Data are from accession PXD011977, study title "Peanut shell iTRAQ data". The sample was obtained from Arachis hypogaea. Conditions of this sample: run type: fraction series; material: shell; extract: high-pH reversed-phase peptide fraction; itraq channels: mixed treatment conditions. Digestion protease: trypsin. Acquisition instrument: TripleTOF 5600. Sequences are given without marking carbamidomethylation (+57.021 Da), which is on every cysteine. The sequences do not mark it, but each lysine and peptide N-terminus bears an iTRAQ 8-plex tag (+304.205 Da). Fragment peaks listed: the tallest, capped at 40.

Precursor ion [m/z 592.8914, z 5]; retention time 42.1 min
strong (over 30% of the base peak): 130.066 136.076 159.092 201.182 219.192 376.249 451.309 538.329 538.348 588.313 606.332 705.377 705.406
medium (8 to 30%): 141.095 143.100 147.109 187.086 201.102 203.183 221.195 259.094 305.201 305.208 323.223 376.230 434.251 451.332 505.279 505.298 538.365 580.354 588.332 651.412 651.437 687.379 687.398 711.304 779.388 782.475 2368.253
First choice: AETVFEGDGGGYYAWSSPMLSK
Confidence: 90%
Mods: only the fixed ones
Calculated mass: 2959.4523 Da
Explained intensity: 45%
Bond coverage: 8 of 21
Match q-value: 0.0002
Organism: Arachis hypogaea
Measured neutral mass: 2959.421 Da
Assigned peaks: 136.076 (Imm-Y); 159.092 (Imm-W); 376.249 (b1+); 451.309 (y1+); 505.298 (b2+); 538.348 (y2+); 588.332 (b3-H2O+); 606.332 (b3+); 651.437 (y3+); 687.398 (b4-H2O+); 705.406 (b4+); 782.475 (y4+)